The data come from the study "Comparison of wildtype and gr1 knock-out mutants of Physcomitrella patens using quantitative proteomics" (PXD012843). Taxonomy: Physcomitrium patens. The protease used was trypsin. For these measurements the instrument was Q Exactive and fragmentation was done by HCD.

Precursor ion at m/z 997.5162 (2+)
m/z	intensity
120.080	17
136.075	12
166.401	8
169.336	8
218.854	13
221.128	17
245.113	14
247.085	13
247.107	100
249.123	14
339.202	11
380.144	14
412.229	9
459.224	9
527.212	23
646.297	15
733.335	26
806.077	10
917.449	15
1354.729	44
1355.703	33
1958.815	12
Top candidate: FTYDIPLQVAISPEGESK
Chance of being right: 0.90
Next best: none close
Mods: none | Chemical formula: C91H140N20O30 | Share of listed intensity explained: 50% | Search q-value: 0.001 | Protein match: Fumarylacetoacetase (LOC112280837, A0A7I4DWH1) | Species: Physcomitrium patens | Observed mass: 1993.018 Da | Order taken from the database: F1-T2, Y3-D4, P6-V9, A10-I11, P13-K18
Ions assigned: 120.080: F immonium, 136.075: Y immonium, 221.128: a2, 249.123: b2, 339.202: PLQ internal, 380.144: TYD internal, 459.224: y9++, 527.212: b4, 646.297: y6, 733.335: y7, 917.449: y9, 1354.729: y13